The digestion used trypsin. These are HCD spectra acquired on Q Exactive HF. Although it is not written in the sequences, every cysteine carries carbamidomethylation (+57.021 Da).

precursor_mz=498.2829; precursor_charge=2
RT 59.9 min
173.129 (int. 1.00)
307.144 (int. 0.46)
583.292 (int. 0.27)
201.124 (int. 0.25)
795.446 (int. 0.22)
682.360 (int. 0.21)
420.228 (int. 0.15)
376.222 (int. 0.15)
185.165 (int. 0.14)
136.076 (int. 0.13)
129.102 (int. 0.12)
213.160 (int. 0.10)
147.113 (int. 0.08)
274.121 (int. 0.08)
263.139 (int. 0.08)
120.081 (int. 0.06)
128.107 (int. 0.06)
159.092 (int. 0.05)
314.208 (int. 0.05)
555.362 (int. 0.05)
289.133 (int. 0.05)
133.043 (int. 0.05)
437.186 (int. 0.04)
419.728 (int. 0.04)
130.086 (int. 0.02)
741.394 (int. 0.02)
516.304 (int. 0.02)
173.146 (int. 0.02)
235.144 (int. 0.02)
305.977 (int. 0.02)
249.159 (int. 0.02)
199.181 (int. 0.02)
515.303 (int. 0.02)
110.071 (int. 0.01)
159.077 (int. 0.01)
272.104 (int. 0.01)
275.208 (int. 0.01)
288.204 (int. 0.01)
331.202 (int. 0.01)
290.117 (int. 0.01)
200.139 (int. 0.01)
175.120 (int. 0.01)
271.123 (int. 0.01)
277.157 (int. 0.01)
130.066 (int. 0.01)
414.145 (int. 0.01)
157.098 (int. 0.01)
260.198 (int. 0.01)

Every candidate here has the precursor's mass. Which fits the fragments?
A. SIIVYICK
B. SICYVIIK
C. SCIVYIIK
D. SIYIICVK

Candidate A, SIIVYICK.

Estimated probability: 0.99
Fragment matches:
* 147.113 = y1
* 307.144 = y2
* 420.228 = y3
* 583.292 = y4
* 682.360 = y5
* 795.446 = y6
* 201.124 = b2
* 314.208 = b3
* 129.102 = y1-H2O
* 130.086 = y1-NH3
* 289.133 = y2-H2O
* 290.117 = y2-NH3
* 173.129 = a2
* 185.165 = internal IV-CO
* 213.160 = internal IV
* 235.144 = internal VY-CO
* 249.159 = internal YI-CO
* 263.139 = internal VY
* 274.121 = internal IC
* 277.157 = internal YI
* 376.222 = internal IVY
* 437.186 = internal YIC
* 133.043 = immonium C(cam)
* 136.076 = immonium Y